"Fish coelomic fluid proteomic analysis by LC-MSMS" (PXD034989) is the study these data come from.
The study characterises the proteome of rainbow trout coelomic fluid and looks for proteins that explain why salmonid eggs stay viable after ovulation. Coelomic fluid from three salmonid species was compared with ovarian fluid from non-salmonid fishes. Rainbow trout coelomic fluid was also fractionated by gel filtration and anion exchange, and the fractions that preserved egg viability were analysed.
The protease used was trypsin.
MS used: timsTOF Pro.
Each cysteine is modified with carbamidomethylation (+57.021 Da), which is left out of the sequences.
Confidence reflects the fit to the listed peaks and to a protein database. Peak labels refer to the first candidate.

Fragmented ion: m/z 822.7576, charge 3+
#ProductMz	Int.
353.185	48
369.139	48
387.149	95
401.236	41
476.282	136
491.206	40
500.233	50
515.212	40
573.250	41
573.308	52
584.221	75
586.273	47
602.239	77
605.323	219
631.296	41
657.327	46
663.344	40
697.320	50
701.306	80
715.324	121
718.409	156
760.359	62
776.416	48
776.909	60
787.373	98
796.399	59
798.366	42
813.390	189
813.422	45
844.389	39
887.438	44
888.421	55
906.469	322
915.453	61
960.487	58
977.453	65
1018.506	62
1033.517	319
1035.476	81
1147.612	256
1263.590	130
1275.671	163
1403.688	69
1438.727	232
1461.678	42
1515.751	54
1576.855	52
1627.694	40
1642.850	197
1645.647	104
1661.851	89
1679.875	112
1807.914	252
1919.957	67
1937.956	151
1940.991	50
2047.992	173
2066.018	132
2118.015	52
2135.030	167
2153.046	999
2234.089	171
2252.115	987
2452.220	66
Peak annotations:
369.139  internal QEE-H2O
387.149  internal QEE
401.236  b4
476.282  y4
500.233  internal EEQI
515.212  internal QEEQ
605.323  y5
718.409  y6
776.416  y13++
906.469  y8
960.487  y16-H2O++
1033.517  y17++
1147.612  y10
1275.671  y11
1438.727  y12
1661.851  y14-H2O
1679.875  y14
1919.957  y16-H2O
1937.956  y16
2047.992  y17-H2O
2066.018  y17
2135.030  y18-H2O
2153.046  y18
2234.089  y19-H2O
2252.115  y19
Candidate: TIVSQEEQIYQLQGMLESNKK (secure)
Modifications: none
Calculated mass: 2465.2472 Da
Precursor error: +1.5 ppm
Protein: Fibrinogen gamma chain (LOC110534419, A0A060XUK2)
Protein positions: 118-138